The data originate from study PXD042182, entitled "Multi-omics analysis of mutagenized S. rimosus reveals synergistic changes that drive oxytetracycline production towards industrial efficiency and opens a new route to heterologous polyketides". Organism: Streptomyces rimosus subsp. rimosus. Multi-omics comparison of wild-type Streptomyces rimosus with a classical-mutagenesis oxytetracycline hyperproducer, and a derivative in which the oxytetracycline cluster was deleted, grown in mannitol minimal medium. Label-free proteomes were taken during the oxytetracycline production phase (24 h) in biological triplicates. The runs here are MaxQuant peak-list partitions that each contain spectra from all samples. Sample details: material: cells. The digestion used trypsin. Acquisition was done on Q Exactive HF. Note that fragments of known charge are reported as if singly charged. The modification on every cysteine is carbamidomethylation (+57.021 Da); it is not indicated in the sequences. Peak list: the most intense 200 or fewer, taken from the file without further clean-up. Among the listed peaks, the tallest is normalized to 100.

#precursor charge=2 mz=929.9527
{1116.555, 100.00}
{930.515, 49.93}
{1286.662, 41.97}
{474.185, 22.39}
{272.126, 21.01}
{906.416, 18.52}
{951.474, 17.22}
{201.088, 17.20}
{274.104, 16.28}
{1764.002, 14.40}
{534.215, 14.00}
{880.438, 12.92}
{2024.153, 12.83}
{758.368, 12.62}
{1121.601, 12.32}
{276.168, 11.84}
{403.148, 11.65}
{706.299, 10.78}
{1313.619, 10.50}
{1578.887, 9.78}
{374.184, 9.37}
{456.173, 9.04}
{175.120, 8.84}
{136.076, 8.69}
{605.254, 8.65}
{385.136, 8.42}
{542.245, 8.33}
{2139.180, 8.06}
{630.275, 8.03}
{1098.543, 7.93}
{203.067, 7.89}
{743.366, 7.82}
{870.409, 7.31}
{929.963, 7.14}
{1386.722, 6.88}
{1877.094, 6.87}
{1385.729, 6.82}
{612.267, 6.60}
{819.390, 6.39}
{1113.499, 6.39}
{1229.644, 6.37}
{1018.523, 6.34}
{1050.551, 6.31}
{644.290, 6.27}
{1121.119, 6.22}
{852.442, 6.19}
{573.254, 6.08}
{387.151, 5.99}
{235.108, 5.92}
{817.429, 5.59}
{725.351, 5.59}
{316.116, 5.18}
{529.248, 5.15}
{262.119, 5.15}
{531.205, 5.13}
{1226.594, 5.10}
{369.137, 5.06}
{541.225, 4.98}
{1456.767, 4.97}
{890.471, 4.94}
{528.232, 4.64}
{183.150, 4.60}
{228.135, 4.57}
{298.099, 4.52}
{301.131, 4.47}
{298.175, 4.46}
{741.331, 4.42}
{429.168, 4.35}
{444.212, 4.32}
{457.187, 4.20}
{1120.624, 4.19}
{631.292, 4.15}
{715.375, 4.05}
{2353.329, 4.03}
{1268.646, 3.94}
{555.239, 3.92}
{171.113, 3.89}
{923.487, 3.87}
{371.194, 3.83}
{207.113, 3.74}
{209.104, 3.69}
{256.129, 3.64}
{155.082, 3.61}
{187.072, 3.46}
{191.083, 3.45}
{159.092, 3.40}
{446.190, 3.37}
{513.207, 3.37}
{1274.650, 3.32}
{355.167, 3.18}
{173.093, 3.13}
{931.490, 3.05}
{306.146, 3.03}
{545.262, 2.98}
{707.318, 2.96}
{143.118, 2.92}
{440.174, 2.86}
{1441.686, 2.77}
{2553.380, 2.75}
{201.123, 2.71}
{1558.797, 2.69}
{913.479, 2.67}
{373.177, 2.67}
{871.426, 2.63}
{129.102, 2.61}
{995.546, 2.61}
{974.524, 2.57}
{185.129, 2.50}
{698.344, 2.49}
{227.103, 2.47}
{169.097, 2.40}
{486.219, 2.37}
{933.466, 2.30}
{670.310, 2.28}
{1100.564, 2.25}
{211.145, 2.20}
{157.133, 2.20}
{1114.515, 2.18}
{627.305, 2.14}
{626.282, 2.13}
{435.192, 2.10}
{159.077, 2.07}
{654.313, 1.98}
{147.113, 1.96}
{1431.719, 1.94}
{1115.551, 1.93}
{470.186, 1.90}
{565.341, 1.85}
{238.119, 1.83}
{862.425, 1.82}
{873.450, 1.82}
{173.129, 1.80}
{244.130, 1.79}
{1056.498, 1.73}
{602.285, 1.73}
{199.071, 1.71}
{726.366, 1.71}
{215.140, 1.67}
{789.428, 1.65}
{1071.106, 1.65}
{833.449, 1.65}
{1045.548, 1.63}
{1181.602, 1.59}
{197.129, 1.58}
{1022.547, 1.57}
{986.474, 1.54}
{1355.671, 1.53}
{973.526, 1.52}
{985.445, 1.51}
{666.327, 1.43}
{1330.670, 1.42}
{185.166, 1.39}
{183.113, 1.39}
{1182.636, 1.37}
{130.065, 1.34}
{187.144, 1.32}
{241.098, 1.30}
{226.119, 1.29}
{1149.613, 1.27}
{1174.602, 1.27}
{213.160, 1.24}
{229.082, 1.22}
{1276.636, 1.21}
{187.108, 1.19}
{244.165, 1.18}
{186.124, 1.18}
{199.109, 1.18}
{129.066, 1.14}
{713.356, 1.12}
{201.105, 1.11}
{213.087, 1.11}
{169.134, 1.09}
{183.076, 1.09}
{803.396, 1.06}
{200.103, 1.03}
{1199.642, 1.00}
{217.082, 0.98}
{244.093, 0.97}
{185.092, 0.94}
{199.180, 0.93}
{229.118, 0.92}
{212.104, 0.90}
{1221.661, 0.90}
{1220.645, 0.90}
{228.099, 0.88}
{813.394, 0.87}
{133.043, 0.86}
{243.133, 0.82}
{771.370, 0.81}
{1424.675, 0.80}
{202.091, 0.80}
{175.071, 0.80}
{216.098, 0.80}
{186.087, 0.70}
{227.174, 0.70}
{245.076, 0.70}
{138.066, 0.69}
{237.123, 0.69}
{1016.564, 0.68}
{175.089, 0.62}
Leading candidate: SDAEAVGLPISLTACHAF (prob. 0.99)
Modified residues: only the fixed ones
Calculated monoisotopic mass: 1857.8931 Da
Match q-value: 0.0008
Protein match: Fructoselysine 3-epimerase (SRIMR7_12750, A0ABY3YZJ2)
Residues: 56-73
Organism: Streptomyces rimosus
Precursor neutral mass: 1857.891 Da
Cleavage: one end was not made by the enzyme
Peak assignments: 237.123 y2, 374.184 y3, 534.215 y4, 605.254 y5, 706.299 y6, 819.390 y7, 906.416 y8, 1116.555 y10, 1229.644 y11, 1286.662 y12, 1385.729 y13, 1456.767 y14, 203.067 b2, 274.104 b3, 403.148 b4, 474.185 b5, 573.254 b6, 630.275 b7, 743.366 b8, 1098.543 y10-H2O, 1268.646 y12-H2O, 385.136 b4-H2O, 456.173 b5-H2O, 555.239 b6-H2O, 612.267 b7-H2O, 725.351 b8-H2O, 175.071 a2, 446.190 a5, 545.262 a6, 929.963 prec++, 143.118 AV-CO internal, 155.082 TA-H2O internal, 159.077 DA-CO internal, 171.113 AV internal, 173.093 TA internal, 173.129 IS-CO internal, 183.076 AE-H2O internal, 183.113 IS-H2O internal, 183.150 LP-CO internal, 187.072 DA internal, 187.144 LT-CO internal, 197.129 LT-H2O internal, 201.088 AE internal, 201.123 IS internal, 209.104 HA internal, 211.145 LP internal, 215.140 LT internal, 228.135 AVG internal, 272.126 AEA internal, 298.099 CH internal, 298.175 PIS internal, 316.116 DAE internal, 369.137 ACH internal, 371.194 AEAV internal, 387.151 DAEA internal, 440.174 ACHA internal, 470.186 TACH internal, 133.043 imm(C(cam)), 202.091 AE internal M+1, 1386.722 y13 M+1